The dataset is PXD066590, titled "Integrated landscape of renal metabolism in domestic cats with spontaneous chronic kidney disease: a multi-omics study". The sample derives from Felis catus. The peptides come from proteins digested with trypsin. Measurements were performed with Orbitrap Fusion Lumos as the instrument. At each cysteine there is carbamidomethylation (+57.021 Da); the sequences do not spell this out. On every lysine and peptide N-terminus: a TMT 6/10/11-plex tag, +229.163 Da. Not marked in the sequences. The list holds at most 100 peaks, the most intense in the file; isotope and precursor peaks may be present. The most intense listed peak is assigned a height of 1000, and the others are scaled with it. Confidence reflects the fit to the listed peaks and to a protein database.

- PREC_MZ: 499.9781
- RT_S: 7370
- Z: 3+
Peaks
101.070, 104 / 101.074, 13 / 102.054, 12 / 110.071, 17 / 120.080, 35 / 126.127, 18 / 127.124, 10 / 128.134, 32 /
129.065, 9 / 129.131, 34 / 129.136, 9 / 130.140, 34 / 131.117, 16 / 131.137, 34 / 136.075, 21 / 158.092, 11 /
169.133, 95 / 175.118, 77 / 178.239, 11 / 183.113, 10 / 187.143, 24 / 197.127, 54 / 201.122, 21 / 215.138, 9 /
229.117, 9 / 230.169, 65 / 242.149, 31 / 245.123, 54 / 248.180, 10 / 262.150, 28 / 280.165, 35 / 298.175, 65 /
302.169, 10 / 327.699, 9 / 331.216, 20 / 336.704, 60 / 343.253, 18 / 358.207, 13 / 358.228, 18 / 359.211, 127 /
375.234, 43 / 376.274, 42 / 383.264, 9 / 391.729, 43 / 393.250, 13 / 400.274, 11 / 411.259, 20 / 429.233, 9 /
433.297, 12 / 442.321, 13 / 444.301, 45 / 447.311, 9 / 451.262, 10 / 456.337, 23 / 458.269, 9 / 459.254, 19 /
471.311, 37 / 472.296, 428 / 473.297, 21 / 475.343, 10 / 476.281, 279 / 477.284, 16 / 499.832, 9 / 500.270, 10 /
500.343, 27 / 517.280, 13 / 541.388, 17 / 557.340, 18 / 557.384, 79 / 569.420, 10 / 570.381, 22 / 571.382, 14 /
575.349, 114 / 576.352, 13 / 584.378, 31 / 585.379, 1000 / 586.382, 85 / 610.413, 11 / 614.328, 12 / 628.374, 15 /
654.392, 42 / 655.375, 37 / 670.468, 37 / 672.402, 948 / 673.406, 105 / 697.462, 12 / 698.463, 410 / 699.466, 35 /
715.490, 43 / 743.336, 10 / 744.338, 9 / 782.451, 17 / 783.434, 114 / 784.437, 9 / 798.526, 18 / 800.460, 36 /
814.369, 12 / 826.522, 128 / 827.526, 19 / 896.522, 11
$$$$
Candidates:
- ELLLQPVTISR (firm)
PTMs: only the fixed ones; Precursor error: -0.3 ppm; Explained intensity: 89%; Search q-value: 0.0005; Measured neutral mass: 1496.912 Da; Residues whose order the peaks leave open: none
Peak identities: 101.070 (Imm-Q) | 102.054 (Imm-E) | 126.127 (tag reporter) | 127.124 (tag reporter) | 128.134 (tag reporter) | 129.131 (tag reporter) | 129.136 (tag reporter) | 130.140 (tag reporter) | 131.137 (tag reporter) | 158.092 (y1-NH3) | 169.133 (internal PV-CO) | 175.118 (y1) | 183.113 (internal VT-H2O) | 187.143 (internal TI-CO) | 197.127 (internal PV) | 201.122 (internal VT) | 215.138 (internal TI) | 230.169 (intact tag) | 242.149 (internal LQ) | 245.123 (y2-NH3) | 262.150 (y2) | 280.165 (internal PVT-H2O) | 298.175 (internal PVT) | 302.169 (internal TIS) | 327.699 (y6-H2O(2+)) | 331.216 (a1) | 336.704 (y6(2+)) | 358.207 (y3-NH3) | 359.211 (b1) | 375.234 (y3) | 391.729 (y7-H2O(2+)) | 411.259 (internal PVTI) | 444.301 (a2) | 458.269 (y4-H2O) | 459.254 (y4-NH3) | 472.296 (b2) | 473.297 (b2 iso1) | 476.281 (y4) | 477.284 (y4 iso1) | 557.340 (y5-H2O) | 557.384 (a3) | 575.349 (y5) | 576.352 (y5 iso1) | 585.379 (b3) | 586.382 (b3 iso1) | 654.392 (y6-H2O) | 655.375 (y6-NH3) | 670.468 (a4) | 672.402 (y6) | 673.406 (y6 iso1) | 698.463 (b4) | 699.466 (b4 iso1) | 782.451 (y7-H2O) | 783.434 (y7-NH3) | 784.437 (y7-NH3 iso1) | 798.526 (a5) | 800.460 (y7) | 826.522 (b5) | 827.526 (b5 iso1) | 896.522 (y8-NH3)